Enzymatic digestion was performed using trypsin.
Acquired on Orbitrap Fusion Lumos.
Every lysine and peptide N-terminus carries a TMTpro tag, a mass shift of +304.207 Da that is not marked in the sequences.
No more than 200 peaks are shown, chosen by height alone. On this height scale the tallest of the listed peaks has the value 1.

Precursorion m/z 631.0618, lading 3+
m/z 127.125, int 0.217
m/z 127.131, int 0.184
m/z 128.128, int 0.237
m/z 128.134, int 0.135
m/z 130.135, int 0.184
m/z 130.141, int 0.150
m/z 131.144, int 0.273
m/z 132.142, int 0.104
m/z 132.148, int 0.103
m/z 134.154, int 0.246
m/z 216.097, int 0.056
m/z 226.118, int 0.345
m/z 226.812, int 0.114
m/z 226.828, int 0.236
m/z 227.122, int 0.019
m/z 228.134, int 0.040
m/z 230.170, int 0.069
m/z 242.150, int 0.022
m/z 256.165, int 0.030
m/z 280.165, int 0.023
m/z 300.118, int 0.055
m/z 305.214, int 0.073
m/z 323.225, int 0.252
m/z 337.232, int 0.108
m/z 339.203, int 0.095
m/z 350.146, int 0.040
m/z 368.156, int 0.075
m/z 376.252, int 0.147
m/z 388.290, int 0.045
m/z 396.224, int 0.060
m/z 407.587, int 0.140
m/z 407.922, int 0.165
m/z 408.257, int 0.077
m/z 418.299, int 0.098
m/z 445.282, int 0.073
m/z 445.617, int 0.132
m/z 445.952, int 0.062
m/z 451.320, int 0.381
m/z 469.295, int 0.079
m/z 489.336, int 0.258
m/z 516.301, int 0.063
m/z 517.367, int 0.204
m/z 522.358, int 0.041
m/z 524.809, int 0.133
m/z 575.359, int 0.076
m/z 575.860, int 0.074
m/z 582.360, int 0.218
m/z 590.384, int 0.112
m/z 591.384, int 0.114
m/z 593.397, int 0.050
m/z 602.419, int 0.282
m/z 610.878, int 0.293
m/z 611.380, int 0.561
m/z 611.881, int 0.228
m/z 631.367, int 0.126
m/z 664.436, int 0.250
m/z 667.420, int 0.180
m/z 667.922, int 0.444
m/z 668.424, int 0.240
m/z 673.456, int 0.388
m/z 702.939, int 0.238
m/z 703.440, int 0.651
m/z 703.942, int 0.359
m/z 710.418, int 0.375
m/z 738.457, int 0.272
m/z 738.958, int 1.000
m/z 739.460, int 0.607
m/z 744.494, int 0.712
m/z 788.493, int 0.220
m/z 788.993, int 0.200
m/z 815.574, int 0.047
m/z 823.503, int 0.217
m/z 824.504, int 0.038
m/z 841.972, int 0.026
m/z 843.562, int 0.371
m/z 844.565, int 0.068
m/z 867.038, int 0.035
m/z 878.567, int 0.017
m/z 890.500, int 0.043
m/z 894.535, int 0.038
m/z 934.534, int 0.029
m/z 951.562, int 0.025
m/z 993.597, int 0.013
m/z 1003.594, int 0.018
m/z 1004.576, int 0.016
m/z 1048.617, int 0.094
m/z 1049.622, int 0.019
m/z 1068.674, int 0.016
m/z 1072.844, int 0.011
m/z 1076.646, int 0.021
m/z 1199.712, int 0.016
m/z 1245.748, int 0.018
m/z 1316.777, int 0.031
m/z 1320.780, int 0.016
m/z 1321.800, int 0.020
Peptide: ALLAAVPQLGAMK 99%
Formula: C74[13C]14H153N17[15N]4O21S | Calculated mass: 1890.1622 Da | Bond coverage: 11 of 12 | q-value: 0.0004 | Precursor neutral mass: 1890.164 Da | Order not shown by the fragments: G10-A11
Matched peaks:
mz,ion
744.49,b5
673.46,b4
451.32,y1
710.42,y4
843.56,b6
602.42,b3
131.14,reporter ion
489.34,b2
134.15,reporter ion
128.13,reporter ion
582.36,y2
823.50,y5
127.13,reporter ion
127.13,reporter ion
130.14,reporter ion
130.14,reporter ion
376.25,b1
128.13,reporter ion
524.81,y7++
132.14,reporter ion
132.15,reporter ion
339.20,internal PQL
1048.62,y7
305.21,cleaved tag
844.57,b6 isotope
516.30,y7-NH3++
396.22,internal AVPQ
824.50,y5 isotope
256.17,internal LAA
934.53,y6-NH3
951.56,y6
242.15,internal AAV
1049.62,y7 isotope
1068.67,b8